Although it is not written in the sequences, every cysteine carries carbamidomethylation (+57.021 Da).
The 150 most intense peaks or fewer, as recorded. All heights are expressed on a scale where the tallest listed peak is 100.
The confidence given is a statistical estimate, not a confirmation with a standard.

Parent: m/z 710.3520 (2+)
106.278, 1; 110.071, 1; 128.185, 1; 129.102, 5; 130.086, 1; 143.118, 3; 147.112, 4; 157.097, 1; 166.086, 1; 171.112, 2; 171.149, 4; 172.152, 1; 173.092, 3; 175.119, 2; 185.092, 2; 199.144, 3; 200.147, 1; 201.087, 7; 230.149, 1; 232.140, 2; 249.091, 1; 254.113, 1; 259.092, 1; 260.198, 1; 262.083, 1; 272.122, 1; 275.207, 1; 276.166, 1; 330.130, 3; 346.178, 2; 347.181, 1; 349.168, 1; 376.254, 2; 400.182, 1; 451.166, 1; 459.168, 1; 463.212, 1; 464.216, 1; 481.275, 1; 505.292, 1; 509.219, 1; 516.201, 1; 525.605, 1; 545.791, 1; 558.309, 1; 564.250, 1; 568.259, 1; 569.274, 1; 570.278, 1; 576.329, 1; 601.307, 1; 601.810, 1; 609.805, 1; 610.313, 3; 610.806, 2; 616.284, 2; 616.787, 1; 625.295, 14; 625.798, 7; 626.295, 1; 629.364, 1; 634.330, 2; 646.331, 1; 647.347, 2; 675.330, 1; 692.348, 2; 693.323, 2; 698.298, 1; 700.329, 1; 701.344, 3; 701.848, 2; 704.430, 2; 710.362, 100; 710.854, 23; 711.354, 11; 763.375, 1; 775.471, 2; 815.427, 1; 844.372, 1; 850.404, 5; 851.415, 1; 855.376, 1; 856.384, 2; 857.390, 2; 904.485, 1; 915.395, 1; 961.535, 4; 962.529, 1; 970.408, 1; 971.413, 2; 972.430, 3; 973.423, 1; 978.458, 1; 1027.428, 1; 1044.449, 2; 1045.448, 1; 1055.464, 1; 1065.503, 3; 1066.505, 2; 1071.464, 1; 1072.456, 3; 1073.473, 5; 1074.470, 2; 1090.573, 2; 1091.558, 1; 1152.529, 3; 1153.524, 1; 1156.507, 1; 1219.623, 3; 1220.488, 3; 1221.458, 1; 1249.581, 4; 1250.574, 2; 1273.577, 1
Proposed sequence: AVPSSQSETMAVGR
ID confidence: 0.99
PTMs: none | Precursor mass error: +5.0 ppm | Bond coverage: 9 of 13 | Precursor neutral mass: 1418.689 Da | Stretches of unproven order: A1-V2, T9-V12
Ions assigned: a2 143.12; b2 171.11; y1 175.12; y2 232.14; int PSS-H2O 254.11; int PSS 272.12; int PSSQ 400.18; y11-NH3^2+ 568.26; y12-H2O^2+ 616.28; y12-H2O^2+ isotope 616.79; y12^2+ 625.30; y12^2+ isotope 625.80; y12^2+ 2nd isotope 626.30; y6 634.33; precursor-H2O^2+ 701.34; precursor-H2O^2+ isotope 701.85; y7 763.38; y8 850.40; y9 978.46; y10 1065.50; y10 isotope 1066.51; b11-NH3 1072.46; y11 1152.53; y11 isotope 1153.52; y12 1249.58; y12 isotope 1250.57
Apparently also in the isolation window: VVM[Oxidation]TDGTEYETR/2 at m/z 708.82, with b2 199.14; y2 276.17; b3 346.18; y7 855.38; y8 970.41; y9 1071.46

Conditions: Protease for the digest: trypsin. Spectra from Orbitrap Exploris 480, fragmentation method HCD.